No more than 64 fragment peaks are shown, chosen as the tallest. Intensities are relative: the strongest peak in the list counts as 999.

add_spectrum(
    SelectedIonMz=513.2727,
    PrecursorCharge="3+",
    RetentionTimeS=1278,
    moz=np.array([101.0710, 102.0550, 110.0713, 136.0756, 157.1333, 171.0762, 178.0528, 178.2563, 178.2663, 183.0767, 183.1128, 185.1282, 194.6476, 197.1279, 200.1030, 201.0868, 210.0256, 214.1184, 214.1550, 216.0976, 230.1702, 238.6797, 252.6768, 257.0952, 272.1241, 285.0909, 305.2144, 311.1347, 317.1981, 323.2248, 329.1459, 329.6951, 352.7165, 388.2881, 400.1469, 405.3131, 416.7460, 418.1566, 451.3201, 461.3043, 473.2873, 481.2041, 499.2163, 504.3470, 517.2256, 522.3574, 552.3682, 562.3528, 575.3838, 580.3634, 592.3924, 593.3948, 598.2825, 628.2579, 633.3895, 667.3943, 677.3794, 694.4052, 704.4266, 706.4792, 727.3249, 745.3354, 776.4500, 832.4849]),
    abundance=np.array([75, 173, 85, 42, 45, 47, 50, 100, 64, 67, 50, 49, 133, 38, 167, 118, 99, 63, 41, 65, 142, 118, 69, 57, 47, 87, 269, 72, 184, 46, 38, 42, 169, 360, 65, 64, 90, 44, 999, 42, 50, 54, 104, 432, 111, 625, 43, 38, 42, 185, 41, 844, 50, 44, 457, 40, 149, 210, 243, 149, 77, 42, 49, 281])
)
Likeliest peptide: VGGTSDVEVNEK[TMTpro]
Reliability: high
Elemental formula: C58[13C]7H109N15[15N]2O25 | Theoretical neutral mass: 1536.7956 Da | Precursor error: +0.4 ppm | Bonds covered: 6 of 11 | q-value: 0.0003 | Organism: Mus musculus | Measured neutral mass: 1536.796 Da | Order taken from the database: V1-G3, T4-D6, V7-E8
Peak identities:
y1	451.3201
y2	580.3634
y3	694.4052
b3	214.1184
b6	517.2256
b8	745.3354
y2-H2O	562.3528
y3-NH3	677.3794
y4-NH3	776.4500
b6-H2O	499.2163
b7-H2O	598.2825
b8-H2O	727.3249
internal GGT	216.0976
immonium E	102.0550
cleaved tag	305.2144

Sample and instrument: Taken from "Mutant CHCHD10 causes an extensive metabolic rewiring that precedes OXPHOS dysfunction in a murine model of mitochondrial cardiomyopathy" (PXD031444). The sample was obtained from Mus musculus. The protease used was trypsin. The fragmentation method was HCD, and the measurements were made on Orbitrap Fusion Lumos.